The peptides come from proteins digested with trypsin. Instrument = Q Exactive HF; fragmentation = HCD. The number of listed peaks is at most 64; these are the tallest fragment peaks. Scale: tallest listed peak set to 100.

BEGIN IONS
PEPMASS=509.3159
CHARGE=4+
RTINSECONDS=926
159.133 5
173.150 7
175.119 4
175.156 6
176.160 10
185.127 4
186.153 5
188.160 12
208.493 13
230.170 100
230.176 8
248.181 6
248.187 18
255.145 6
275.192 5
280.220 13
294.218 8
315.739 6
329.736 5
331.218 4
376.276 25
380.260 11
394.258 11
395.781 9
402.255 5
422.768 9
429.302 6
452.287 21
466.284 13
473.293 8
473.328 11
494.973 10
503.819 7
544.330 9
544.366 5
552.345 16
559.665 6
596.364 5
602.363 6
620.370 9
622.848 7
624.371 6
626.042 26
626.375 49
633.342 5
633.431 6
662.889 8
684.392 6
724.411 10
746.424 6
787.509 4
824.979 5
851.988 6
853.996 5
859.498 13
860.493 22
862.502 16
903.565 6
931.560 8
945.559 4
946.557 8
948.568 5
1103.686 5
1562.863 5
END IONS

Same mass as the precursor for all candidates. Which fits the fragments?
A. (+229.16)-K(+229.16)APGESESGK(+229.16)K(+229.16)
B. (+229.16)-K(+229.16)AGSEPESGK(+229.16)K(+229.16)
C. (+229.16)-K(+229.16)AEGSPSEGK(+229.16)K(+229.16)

Choice C ((+229.16)-K(+229.16)AEGSPSEGK(+229.16)K(+229.16)). Match counts for b and y ions: 7 for A, 11 for B and 15 for C.

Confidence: very strong
Peaks accounted for:
cleaved tag	230.170
b(1)++	294.218
b(2)++	329.736
y(1)+	376.276
b(3)++	394.258
y(3)++	395.781
b(4)++	422.768
b(5)++	466.284
y(5)++	503.819
internal EGK(+229.16)	544.330
y(6)++	552.345
b(8)++	622.848
y(8)++	624.371
y(10)++	724.411
b(3)+	787.509
a(5)+	903.565
b(5)+	931.560
y(6)+	1103.686